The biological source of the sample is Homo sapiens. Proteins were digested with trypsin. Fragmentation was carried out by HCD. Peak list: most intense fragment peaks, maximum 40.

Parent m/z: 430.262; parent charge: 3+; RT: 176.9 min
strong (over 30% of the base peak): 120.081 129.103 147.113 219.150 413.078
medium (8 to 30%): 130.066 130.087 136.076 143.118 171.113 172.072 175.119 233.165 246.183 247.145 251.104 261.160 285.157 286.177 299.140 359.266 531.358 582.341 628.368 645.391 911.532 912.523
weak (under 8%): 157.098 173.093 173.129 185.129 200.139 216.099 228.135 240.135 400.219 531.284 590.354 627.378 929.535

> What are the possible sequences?
VFIGNLNTALVK, 90%; else VFIGNLNTAIVK, 10%
These differ only by I and L, which have the same mass.

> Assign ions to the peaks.
Imm-F: 120.081
y(1)-H2O: 129.103
y(1)-NH3: 130.087
IG-CO internal: 143.118
y(1): 147.113
IG internal: 171.113
GN internal: 172.072
TA internal: 173.093
AL internal: 185.129
NL-CO internal: 200.139
NT internal: 216.099
a(2): 219.150
NL internal: 228.135
FI-CO internal: 233.165
y(2): 246.183
b(2): 247.145
FI internal: 261.160
IGN internal: 285.157
TAL internal: 286.177
y(3): 359.266
LNTA internal: 400.219
b(5): 531.284
y(5): 531.358
y(6)-H2O: 627.378
y(6)-NH3: 628.368
y(6): 645.391
y(9)-H2O: 911.532
y(9)-NH3: 912.523
y(9): 929.535

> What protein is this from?
RNA-binding protein Raly (RALY, Q9UKM9), residues 23 to 34; it is shared, with other genes numbering 1.

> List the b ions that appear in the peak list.
b2 and b5.